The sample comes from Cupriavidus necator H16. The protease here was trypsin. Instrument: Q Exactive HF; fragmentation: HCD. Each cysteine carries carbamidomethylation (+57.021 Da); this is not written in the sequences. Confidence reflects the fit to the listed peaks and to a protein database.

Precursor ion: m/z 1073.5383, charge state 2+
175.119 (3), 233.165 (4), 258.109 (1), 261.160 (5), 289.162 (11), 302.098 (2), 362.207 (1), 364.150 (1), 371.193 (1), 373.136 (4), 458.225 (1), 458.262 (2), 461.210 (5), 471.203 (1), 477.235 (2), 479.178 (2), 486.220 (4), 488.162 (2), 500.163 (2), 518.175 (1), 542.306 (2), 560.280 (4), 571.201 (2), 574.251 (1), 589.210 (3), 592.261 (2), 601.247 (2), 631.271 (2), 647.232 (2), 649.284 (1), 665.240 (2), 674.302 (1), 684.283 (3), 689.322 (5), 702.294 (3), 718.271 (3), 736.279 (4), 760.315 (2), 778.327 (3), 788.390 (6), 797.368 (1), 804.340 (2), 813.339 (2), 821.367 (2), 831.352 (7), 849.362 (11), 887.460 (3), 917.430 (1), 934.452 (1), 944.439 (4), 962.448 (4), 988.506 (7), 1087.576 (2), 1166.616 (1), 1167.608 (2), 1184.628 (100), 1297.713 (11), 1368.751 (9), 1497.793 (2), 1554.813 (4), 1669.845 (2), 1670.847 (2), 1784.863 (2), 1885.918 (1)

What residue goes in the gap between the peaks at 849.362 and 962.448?
Observed 113.086, residue mass 113.084, matched to leucine or isoleucine (L/I).

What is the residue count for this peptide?
20 amino acid residues.

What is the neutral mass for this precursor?
That works out to 2145.062 Da: (m/z − 1.00728) × 2.

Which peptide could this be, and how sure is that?
1) IFTDDGEAIPVTVVEVGDNR 0.99

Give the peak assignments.
1184.63: y11 | 1297.71: y12 | 289.16: y2 | 849.36: b8 | 1368.75: y13 | 831.35: b8-H2O | 988.51: y9 | 788.39: y7 | 461.21: y4 | 689.32: y6 | 261.16: b2 | 560.28: y5 | 233.17: a2 | 944.44: b9-H2O | 962.45: b9 | 373.14: DGEA internal | 1554.81: y15 | 887.46: y8 | 175.12: y1 | 778.33: b7 | 1670.85: y16 M+1 | 760.32: b7-H2O | 821.37: a8 | 1087.58: y10 | 1497.79: y14 | 1167.61: y11-NH3 | 1669.85: y16 | 592.26: b5 | 302.10: DGE internal | 477.24: b4 | 479.18: FTDD internal | 631.27: b6-H2O | 1784.86: y17 | 574.25: b5-H2O | 1885.92: y18 | 258.11: GEA internal | 371.19: GEAI internal | 649.28: b6 | 1166.62: y11-H2O | 362.21: b3 | 364.15: FTD internal | 934.45: y18-H2O^2

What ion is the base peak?
At m/z 1184.628 the ion is y11, which denotes the last 11 residues (PVTVVEVGDNR), charge 1+.

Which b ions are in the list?
b2, b3, b4, b5, b6, b7, b8 and b9.